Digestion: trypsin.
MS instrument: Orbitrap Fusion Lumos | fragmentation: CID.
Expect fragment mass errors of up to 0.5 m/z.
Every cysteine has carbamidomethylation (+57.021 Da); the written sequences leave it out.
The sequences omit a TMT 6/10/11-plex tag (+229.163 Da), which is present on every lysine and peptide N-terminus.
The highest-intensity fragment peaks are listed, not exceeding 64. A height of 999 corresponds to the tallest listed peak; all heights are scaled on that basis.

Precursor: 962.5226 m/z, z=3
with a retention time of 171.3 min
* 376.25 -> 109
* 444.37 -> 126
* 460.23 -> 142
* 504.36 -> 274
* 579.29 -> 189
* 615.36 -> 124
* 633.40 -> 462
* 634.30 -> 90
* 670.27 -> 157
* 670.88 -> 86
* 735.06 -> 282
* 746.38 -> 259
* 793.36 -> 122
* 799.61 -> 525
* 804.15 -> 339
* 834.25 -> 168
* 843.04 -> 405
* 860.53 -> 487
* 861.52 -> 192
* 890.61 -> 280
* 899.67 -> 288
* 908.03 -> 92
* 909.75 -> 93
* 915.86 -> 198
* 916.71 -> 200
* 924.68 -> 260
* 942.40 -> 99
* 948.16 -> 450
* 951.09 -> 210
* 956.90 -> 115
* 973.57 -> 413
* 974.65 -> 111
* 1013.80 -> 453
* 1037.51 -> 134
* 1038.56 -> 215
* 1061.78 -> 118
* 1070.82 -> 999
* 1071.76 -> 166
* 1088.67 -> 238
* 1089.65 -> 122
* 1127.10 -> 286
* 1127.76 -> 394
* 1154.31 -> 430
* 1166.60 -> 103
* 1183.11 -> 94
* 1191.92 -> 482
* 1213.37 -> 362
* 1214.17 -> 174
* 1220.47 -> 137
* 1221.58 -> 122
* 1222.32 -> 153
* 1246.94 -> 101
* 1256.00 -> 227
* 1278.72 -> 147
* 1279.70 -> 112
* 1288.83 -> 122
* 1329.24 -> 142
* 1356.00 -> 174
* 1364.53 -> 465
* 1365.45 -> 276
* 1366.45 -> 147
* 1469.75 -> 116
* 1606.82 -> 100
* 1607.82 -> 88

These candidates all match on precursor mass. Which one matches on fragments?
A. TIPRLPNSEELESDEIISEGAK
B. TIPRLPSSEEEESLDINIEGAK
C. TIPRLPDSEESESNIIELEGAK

(B)
Count the b and y ions that match: 12 for A, 24 for B and 13 for C.

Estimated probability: 99%
Ions assigned:
y1	376.25
b2	444.37
y3	504.36
y4-H2O	615.36
y4	633.40
y4 13C	634.30
b11++	735.06
y5	746.38
b12++	799.61
b13++	843.04
y6	860.53
y6 13C	861.52
b6-NH3 or b14-H2O++	890.61
b14++	899.67
b15-H2O++	948.16
y7	973.57
y7 13C	974.65
b16++	1013.80
y17++	1038.56
b17-H2O++	1061.78
b17++	1070.82
y8	1088.67
y8 13C	1089.65
b18++	1127.10
b19-NH3++ or b19-H2O++	1183.11
b19++	1191.92
b20++	1220.47
b21++	1256.00
y10	1288.83